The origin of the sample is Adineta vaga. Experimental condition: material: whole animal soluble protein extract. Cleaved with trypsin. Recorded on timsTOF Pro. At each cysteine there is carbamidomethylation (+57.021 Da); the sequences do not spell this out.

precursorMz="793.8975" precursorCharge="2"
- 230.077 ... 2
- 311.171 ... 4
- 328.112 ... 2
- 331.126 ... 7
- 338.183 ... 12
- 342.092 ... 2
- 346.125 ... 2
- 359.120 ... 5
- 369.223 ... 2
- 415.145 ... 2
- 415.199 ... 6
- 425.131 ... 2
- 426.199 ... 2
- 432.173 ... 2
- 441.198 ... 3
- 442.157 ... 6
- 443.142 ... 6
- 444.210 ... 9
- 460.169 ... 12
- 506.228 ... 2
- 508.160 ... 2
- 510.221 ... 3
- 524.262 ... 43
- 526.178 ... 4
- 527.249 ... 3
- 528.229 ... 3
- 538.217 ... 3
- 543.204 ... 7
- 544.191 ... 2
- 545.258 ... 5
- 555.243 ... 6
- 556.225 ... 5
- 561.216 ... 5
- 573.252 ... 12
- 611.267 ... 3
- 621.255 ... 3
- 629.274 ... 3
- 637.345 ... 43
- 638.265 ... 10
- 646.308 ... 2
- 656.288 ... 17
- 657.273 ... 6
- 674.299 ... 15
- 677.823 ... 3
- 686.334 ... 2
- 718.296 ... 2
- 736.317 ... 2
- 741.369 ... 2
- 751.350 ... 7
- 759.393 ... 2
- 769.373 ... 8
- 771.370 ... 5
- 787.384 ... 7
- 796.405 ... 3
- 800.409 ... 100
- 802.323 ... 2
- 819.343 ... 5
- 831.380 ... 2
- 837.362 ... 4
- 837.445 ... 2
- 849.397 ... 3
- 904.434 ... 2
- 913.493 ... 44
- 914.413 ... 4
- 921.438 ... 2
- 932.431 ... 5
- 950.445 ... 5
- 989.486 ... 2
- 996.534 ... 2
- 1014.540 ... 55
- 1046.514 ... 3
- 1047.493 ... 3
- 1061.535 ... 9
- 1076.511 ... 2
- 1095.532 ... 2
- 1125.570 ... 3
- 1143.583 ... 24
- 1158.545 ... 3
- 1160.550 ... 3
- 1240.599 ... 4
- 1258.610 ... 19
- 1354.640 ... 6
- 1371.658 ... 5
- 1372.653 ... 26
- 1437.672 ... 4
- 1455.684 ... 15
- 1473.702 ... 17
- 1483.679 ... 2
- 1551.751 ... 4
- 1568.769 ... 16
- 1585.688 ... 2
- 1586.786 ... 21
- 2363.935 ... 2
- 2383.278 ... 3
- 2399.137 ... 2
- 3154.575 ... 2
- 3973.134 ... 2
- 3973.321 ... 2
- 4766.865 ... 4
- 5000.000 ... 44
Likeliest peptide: ITNDETIYLWYR (prob. 65%) or LTNDETIYLWYR (prob. 35%)
Measured neutral mass: 1585.780 Da
Matched peaks (first sequence): int. ND = 230.077, b3-H2O = 311.171, int. DET-H2O = 328.112, int. TND = 331.126, y2 = 338.183, int. DET = 346.125, int. NDE = 359.120, b4-H2O = 426.199, b4 = 444.210, int. TNDE = 460.169, y3 = 524.262, a5 = 545.258, b5-H2O = 555.243, b5-NH3 = 556.225, b5 = 573.252, y4 = 637.345, a6 = 646.308, b6-H2O = 656.288, b6-NH3 = 657.273, b6 = 674.299, y10-H2O 2+ = 677.823, a7 = 759.393, b7-H2O = 769.373, b7 = 787.384, y5 = 800.409, y6 = 913.493, b8-H2O = 932.431, b8 = 950.445, y7-H2O = 996.534, y7 = 1014.540, b9-NH3 = 1046.514, y8-H2O = 1125.570, y8 = 1143.583, y9-H2O = 1240.599, y9 = 1258.610, y10-H2O = 1354.640, y10 = 1372.653, y11-H2O = 1455.684, y11 = 1473.702, prec = 1586.786